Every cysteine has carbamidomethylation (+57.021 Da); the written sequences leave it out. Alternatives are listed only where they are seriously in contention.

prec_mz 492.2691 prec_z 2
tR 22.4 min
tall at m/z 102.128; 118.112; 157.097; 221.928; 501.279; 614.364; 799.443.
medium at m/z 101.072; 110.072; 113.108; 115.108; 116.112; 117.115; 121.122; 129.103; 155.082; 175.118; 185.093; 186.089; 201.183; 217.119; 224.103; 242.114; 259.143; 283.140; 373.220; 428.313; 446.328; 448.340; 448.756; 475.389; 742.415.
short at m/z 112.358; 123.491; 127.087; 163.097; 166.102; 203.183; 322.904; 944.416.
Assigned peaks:
217.119 → y2 +PT
373.220 → y3 +R
501.279 → y4 +Q
614.364 → y5 +L
742.415 → y6 +Q
799.443 → y7 +G
448.756 → y8++ +P
185.093 → b2 +SP
242.114 → b3 +G
224.103 → b3-H2O
157.097 → a2
283.140 → int PGQ
101.072 → imm. Q
Candidate: SPGQLQRPT (prob. 0.99)
Chemical formula: C41H70N14O14
Calculated monoisotopic mass: 982.5196 Da
Error: +4.1 ppm
Explained intensity: 42%
Backbone bonds with an ion: 7 of 8
Order not shown by the fragments: P8-T9

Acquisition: Sample: Homo sapiens. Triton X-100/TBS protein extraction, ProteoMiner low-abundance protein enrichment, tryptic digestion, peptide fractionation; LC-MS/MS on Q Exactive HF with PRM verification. Sample details: material: colon tissue; method: LC-MS/MS, Q Exactive HF. Fragmentation = HCD.